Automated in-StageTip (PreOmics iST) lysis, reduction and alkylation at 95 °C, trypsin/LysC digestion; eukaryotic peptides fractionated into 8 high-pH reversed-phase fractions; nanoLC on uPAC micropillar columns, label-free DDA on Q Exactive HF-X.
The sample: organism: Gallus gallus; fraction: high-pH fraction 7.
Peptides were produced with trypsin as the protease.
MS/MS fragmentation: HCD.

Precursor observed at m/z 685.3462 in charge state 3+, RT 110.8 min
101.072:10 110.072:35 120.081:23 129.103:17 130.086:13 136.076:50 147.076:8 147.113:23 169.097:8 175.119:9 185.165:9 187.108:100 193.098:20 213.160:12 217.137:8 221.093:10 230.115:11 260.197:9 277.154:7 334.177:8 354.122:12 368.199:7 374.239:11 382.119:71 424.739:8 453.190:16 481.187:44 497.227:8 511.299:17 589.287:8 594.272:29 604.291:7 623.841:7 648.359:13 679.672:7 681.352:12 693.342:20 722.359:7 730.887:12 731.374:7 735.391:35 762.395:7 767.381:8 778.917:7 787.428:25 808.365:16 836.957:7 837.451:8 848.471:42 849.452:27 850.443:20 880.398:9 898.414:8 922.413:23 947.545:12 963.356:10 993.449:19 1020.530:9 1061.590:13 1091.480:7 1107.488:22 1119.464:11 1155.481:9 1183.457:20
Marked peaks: 147.113 (y1), 260.197 (y2), 374.239 (y3), 511.299 (y4), 648.359 (y5), 735.391 (y6), 368.199 (y6²⁺), 848.471 (y7), 424.739 (y7²⁺), 947.545 (y8), 1061.590 (y9), 623.841 (y11²⁺), 681.352 (y12²⁺), 730.887 (y13²⁺), 787.428 (y14²⁺), 836.957 (y15²⁺), 382.119 (b3), 481.187 (b4), 594.272 (b5), 693.342 (b6), 808.365 (b7), 922.413 (b8), 993.449 (b9), 497.227 (b9²⁺), 1107.488 (b10), 129.103 (y1-H2O), 130.086 (y1-NH3), 778.917 (y14-NH3²⁺), 354.122 (a3), 453.190 (a4), 679.672 (p-NH3³⁺), 185.165 (VL-CO internal), 213.160 (VL internal), 110.072 (imm. H)
Candidate peptides:
1. C(+39.99)THVLVDNANVLSHHNLK (confidence 70%)
2. other (confidence 30%)
Measured neutral mass: 2053.017 Da